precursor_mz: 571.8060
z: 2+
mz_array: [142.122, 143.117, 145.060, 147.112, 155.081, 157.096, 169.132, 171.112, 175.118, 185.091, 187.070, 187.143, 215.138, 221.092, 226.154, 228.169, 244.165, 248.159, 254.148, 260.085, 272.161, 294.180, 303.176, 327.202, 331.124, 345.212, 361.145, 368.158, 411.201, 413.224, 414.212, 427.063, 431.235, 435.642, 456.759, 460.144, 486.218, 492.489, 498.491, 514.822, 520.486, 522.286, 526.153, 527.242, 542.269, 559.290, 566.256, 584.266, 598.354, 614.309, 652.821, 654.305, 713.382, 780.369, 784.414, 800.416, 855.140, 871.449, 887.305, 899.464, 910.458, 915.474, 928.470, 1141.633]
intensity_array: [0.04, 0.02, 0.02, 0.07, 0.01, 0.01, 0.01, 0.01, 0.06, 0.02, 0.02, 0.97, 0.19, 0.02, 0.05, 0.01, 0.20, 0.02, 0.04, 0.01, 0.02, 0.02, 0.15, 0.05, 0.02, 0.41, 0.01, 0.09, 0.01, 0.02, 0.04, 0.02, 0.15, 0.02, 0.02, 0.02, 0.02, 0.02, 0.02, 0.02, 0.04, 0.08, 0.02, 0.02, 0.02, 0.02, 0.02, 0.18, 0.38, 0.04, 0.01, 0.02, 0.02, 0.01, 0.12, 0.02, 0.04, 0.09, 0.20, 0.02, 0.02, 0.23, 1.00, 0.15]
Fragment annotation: 147.112 (y1), 248.159 (y2), 345.212 (y3), 598.354 (y6), 784.414 (y8), 871.449 (y9), 928.470 (y10), 215.138 (b2), 272.161 (b3), 327.202 (y3-H2O), 910.458 (y10-H2O), 254.148 (b3-H2O), 527.242 (b6-H2O), 187.143 (a2), 244.165 (a3), 143.117 (internal IG-CO), 145.060 (internal GS), 155.081 (internal PG), 157.096 (internal GV), 171.112 (internal IG), 187.070 (internal GE), 331.124 (internal GSGE)
Plausible peptides: {"TIGSGEPGVPTK": "99%"}
Mods: none
Elemental formula: C49H83N13O18
Share of listed intensity explained: 65%
Backbone bonds with an ion: 7 of 11
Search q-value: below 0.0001
Species: Homo sapiens
Observed mass: 1141.597 Da
Stretches of unproven order: T1-I2, G5-E6, P7-V9

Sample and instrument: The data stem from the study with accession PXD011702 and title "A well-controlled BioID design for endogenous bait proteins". The material is from Homo sapiens. HCT116 cells, doxorubicin 1 µM and biotin 50 µM for 24 h, RIPA lysis, streptavidin bead enrichment of biotinylated proteins, on-bead trypsin digestion, label-free LC-MS/MS on Q Exactive (HCD). Sample details: strain: HCT116; material: cells; treatment: doxorubicin and biotin; dose: doxorubicin 1 µM; biotin 50 µM; time: 24 h; medium: McCoy's 5A with dialyzed FBS; extract: streptavidin enrichment of biotinylated proteins. The proteins underwent trypsin digestion. Instrument for these spectra: Q Exactive. Fragment m/z values are singly charged equivalents where a charge could be assigned, and as recorded otherwise.